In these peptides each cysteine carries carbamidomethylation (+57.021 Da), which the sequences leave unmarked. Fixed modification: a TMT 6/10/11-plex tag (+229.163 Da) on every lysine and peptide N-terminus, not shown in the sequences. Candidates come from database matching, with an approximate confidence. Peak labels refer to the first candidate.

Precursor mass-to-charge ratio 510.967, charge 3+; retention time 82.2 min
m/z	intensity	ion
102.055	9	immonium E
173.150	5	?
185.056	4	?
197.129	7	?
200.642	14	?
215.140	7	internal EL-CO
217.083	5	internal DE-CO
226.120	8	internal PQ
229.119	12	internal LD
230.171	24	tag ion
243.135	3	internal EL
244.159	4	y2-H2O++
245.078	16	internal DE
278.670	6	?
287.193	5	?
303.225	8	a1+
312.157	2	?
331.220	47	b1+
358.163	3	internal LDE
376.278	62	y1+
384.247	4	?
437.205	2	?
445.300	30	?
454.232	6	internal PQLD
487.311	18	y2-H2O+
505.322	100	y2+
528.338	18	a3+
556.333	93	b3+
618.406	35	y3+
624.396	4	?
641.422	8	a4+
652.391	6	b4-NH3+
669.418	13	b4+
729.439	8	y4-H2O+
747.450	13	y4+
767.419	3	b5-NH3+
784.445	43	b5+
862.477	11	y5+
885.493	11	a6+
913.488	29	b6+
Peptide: TPQLDELEK
Confidence in the match: 99%
PTMs: only the fixed ones
Explained intensity: 88%
Backbone bonds with an ion: 7 of 8
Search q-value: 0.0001
Source protein: Sulfite reductase, dissimilatory-type alpha subunit (Dhaf_0252, B8G0Q1)
Location: 6-14
Protein's organism: Desulfitobacterium hafniense
Observed mass: 1529.879 Da
Stretches of unproven order: P2-Q3

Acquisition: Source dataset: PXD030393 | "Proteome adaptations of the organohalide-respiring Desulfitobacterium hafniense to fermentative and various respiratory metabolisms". The sample was sourced from Desulfitobacterium hafniense DCB-2. Recorded for this sample: strain: DCB-2; material: cells; extract: OFF-Gel peptide fraction; fraction: 01. The proteins were cleaved with trypsin. Acquired on Orbitrap Fusion Lumos with HCD.